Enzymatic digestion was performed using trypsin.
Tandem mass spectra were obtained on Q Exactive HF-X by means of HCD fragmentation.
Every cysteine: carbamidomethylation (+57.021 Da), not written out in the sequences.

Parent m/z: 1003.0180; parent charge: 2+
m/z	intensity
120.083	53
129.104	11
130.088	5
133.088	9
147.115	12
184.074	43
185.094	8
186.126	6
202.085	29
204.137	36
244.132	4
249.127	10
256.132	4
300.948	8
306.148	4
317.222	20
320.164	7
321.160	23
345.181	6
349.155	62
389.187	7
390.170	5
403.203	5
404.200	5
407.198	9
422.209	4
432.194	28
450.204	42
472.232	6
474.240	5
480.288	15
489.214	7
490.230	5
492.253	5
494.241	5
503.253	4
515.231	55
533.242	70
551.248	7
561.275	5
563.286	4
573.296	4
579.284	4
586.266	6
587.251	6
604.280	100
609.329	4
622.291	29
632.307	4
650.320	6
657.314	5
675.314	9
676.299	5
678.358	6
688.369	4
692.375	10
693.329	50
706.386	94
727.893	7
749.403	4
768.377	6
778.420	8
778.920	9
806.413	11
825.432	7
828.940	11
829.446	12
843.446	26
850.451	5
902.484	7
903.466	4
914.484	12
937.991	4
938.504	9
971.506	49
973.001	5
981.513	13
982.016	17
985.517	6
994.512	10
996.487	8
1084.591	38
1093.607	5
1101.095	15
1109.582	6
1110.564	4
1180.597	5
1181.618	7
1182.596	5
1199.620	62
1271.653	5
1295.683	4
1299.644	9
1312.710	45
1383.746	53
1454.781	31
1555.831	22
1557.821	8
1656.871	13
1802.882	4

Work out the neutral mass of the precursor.
M = (m/z − 1.00728) × 2 = 2004.021 Da.

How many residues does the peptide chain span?
19 residues in total.

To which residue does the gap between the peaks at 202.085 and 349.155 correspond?
Delta = 147.070; match: phenylalanine (F) (residue mass 147.068).

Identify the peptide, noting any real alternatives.
[Carbamyl]-SAFTTAAIDLGAHPEYLGK
Assignment confidence: probable
Other candidates: none found

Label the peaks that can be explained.
604.280 (b(6)-H2O), 706.386 (y(6)), 533.242 (b(5)-H2O), 349.155 (b(3)), 1199.620 (y(11)), 1383.746 (y(13)), 120.083 (imm F), 693.329 (b(7)), 971.506 (y(9)), 1312.710 (y(12)), 184.074 (b(2)-H2O), 450.204 (b(4)), 1084.591 (y(10)), 204.137 (y(2)), 1454.781 (y(14)), 622.291 (b(6)), 202.085 (b(2)), 432.194 (b(4)-H2O), 843.446 (y(7)), 321.160 (a(3)), 1555.831 (y(15)), 317.222 (y(3)), 480.288 (y(4)), 1656.871 (y(16)), 829.446 (y(16)²⁺ isotope), 914.484 (y(8)), 147.115 (y(1)), 806.413 (b(8)), 129.104 (y(1)-H2O), 828.940 (y(16)²⁺), 994.512 (prec-NH3²⁺), 692.375 (y(13)²⁺), 249.127 (int. FT), 778.920 (y(15)²⁺ isotope), 675.314 (b(7)-H2O), 1299.644 (b(13)), 778.420 (y(15)²⁺), 320.164 (int. AFT), 551.248 (b(5)), 1181.618 (y(11)-H2O), 727.893 (y(14)²⁺), 902.484 (y(17)²⁺), 825.432 (y(7)-H2O), 345.181 (int. TTAA), 186.126 (y(2)-H2O), 390.170 (int. PEY), 130.088 (y(1)-NH3), 1271.653 (a(13)), 1182.596 (y(11)-NH3), 503.253 (int. PEYL), 609.329 (y(5)), 688.369 (y(6)-H2O), 422.209 (a(4)), 1295.683 (y(12)-NH3), 244.132 (int. TAA), 937.991 (y(18)²⁺)

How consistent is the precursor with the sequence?
Using the theoretical m/z of 1003.0049, one obtains an error of +13.1 ppm.

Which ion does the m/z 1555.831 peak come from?
Identity of m/z 1555.831: y(15) - the last 15 residues (TAAIDLGAHPEYLGK), charge 1+.

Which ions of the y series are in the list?
y1, y2, y3, y4, y5, y6, y7, y8, y9, y10, y11, y12, y13, y14, y15, y16, y17 and y18.

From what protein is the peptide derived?
Ornithine carbamoyltransferase (argF, A0AAW9K323, Carnobacterium maltaromaticum), residues 63 to 81.